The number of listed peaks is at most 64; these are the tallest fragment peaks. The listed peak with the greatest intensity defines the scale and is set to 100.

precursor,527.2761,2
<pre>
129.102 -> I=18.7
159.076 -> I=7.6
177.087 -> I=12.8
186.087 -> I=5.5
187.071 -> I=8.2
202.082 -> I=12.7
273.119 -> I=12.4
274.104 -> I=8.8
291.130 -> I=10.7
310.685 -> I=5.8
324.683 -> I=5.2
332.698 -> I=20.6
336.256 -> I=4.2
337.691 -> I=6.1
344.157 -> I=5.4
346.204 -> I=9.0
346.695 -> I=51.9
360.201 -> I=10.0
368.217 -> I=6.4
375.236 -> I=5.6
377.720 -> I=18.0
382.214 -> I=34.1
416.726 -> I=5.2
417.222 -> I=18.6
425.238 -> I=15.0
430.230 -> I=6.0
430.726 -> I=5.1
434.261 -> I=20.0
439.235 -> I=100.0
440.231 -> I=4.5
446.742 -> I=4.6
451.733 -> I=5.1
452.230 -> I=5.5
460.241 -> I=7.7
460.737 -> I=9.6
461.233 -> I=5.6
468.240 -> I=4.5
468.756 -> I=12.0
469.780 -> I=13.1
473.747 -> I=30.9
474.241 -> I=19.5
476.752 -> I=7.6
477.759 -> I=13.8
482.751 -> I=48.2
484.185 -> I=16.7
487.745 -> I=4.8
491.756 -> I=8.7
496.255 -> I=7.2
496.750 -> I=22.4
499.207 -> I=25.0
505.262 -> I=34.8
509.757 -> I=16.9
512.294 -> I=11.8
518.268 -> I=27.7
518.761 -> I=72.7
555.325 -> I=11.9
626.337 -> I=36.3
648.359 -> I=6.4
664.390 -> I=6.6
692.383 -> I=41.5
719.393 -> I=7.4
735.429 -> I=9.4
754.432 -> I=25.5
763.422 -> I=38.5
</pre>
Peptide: TPRLSHANSA
Probability correct: 0.99
Modifications: none; Elemental formula: C43H72N16O15; Monoisotopic mass: 1052.5363 Da; Observed mass: 1052.538 Da; Order not fixed by the main ion series: P2-S5
Peak labels: 159.076 is y(2)-H2O, 177.087 is y(2), 186.087 is internal-AN, 202.082 is internal-NS, 273.119 is y(3)-H2O, 274.104 is y(3)-NH3, 291.130 is y(3), 337.691 is b(6)-H2O 2+, 344.157 is y(4)-H2O, 346.695 is b(6) 2+, 382.214 is b(7) 2+, 430.230 is b(8)-H2O 2+, 430.726 is b(8)-NH3 2+, 439.235 is b(8) 2+, 468.240 is y(9)-NH3 2+, 473.747 is b(9)-H2O 2+, 474.241 is b(9)-NH3 2+, 476.752 is y(9) 2+, 482.751 is b(9) 2+, 518.268 is prec-H2O 2+, 518.761 is prec-NH3 2+, 555.325 is b(5), 664.390 is a(6), 692.383 is b(6), 735.429 is a(7), 763.422 is b(7)
Further peaks fit a co-eluting peptide: DALKNHRTV/2 at m/z 527.29, with 187.071 is b(2), 375.236 is y(3), 512.294 is y(4), 626.337 is y(5), 754.432 is y(6)

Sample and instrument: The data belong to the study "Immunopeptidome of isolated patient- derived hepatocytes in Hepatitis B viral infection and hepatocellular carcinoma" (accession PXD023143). The sample derives from Homo sapiens. Recorded for this sample: extract: HLA-I bound peptides (immunoprecipitation). A protease was not used on the sample before the peptides were measured. Note that the data were acquired on Orbitrap Fusion Lumos with HCD fragmentation.